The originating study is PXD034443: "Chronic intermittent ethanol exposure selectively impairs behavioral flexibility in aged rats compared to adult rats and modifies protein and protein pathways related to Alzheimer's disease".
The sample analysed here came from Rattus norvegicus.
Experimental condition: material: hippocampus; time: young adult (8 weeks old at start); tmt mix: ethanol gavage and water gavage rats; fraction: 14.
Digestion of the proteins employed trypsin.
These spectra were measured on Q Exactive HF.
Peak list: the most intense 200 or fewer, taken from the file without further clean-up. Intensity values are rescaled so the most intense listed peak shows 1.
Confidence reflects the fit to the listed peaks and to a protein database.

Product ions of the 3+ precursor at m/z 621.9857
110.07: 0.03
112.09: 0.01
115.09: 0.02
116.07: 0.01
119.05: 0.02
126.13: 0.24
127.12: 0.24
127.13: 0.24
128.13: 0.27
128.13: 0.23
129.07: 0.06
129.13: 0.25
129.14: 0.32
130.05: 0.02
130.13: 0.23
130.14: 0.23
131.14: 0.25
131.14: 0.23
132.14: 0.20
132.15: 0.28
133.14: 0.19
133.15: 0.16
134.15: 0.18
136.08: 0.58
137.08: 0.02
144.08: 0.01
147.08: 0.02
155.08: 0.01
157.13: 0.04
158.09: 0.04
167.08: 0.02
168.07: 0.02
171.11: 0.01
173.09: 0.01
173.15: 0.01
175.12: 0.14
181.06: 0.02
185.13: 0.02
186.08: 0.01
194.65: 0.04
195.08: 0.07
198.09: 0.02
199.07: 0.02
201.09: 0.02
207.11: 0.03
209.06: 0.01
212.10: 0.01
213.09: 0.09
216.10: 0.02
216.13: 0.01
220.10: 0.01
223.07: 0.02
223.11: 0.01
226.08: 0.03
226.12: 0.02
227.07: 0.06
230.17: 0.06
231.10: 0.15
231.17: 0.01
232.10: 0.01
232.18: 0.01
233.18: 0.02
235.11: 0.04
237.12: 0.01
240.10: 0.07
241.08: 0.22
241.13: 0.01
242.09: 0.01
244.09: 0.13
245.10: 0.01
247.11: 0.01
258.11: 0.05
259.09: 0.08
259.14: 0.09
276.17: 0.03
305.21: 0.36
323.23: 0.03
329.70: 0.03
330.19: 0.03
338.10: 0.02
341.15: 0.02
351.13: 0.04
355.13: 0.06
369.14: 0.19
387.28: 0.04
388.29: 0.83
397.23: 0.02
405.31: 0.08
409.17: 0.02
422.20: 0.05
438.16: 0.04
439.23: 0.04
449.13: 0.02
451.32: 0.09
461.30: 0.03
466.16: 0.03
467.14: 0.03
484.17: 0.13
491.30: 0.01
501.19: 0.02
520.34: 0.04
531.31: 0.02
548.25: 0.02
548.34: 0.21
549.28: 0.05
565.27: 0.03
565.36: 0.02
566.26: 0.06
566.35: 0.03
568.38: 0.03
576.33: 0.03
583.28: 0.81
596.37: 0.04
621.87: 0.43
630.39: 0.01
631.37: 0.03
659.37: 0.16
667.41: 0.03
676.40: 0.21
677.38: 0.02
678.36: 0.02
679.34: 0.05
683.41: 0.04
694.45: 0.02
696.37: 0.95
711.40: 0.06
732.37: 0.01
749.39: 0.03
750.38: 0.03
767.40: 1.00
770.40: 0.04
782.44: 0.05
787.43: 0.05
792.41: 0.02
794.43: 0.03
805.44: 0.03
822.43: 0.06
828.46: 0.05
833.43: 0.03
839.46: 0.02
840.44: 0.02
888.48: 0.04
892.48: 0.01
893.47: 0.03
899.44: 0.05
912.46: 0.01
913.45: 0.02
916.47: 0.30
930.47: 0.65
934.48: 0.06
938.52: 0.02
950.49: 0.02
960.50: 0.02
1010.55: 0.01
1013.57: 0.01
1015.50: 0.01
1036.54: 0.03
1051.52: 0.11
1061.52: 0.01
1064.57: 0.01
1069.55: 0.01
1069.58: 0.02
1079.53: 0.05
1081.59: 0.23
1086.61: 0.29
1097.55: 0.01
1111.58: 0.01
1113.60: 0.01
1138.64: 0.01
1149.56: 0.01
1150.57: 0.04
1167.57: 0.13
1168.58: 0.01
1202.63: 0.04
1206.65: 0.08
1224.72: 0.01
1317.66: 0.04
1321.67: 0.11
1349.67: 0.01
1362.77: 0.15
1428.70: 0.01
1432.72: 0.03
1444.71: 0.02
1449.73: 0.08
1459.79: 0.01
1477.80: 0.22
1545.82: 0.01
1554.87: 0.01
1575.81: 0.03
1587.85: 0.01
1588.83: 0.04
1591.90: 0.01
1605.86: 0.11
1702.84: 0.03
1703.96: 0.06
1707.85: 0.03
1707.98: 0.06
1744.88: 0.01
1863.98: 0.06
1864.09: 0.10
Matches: {"EEQDK(+304.21)YAIGSYTR": 0.99}
Elemental formula: C75[13C]7H127N19[15N]2O28
Monoisotopic mass: 1862.9335 Da
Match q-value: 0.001
Measured neutral mass: 1862.935 Da
Peak annotations: Imm-R-NH3 (112.09), reporter ion (126.13), reporter ion (127.12), reporter ion (127.13), reporter ion (128.13), reporter ion (128.13), reporter ion (129.13), reporter ion (129.14), reporter ion (130.13), reporter ion (130.14), reporter ion (131.14), reporter ion (131.14), reporter ion (132.14), reporter ion (132.15), reporter ion (133.14), reporter ion (133.15), reporter ion (134.15), Imm-Y (136.08), Imm-Y iso1 (137.08), internal-AI-CO (157.13), y1-NH3 (158.09), internal-IG (171.11), y1 (175.12), internal-AI (185.13), internal-YA-CO (207.11), internal-QD-CO (216.10), a2 (231.10), a2 iso1 (232.10), internal-YA (235.11), internal-EQ-H2O (240.10), b2-H2O (241.08), b2-H2O iso1 (242.09), internal-QD (244.09), internal-QD iso1 (245.10), internal-EQ (258.11), b2 (259.09), y2-NH3 (259.14), y2 (276.17), cleaved tag (305.21), b3-H2O (369.14), internal-GSYT (409.17), y3-NH3 (422.20), y3 (439.23), b4-H2O (484.17), internal-DK(+304.21)-CO (520.34), internal-DK(+304.21) (548.34), y5-H2O (565.27), y5-NH3 (566.26), internal-K(+304.21)Y-CO (568.38), y5 (583.28), internal-K(+304.21)Y (596.37), internal-K(+304.21)YA (667.41), internal-QDK(+304.21) (676.40), y6-H2O (678.36), y6-NH3 (679.34), y6 (696.37), internal-DK(+304.21)Y (711.40), y7-H2O (749.39), y7-NH3 (750.38), y7 (767.40), internal-DK(+304.21)YA (782.44), y11-H2O++ (794.43), internal-EQDK(+304.21) (805.44), internal-QDK(+304.21)Y (839.46), y8-H2O (912.46), y8-NH3 (913.45), b5-H2O (916.47), y8 (930.47), b5 (934.48), a6 (1069.55), b6-H2O (1079.53), b6 (1097.55), b7-H2O (1150.57), y9 (1362.77), y10-H2O (1459.79), y10 (1477.80), y11-H2O (1587.85), y11-NH3 (1588.83), y11 (1605.86)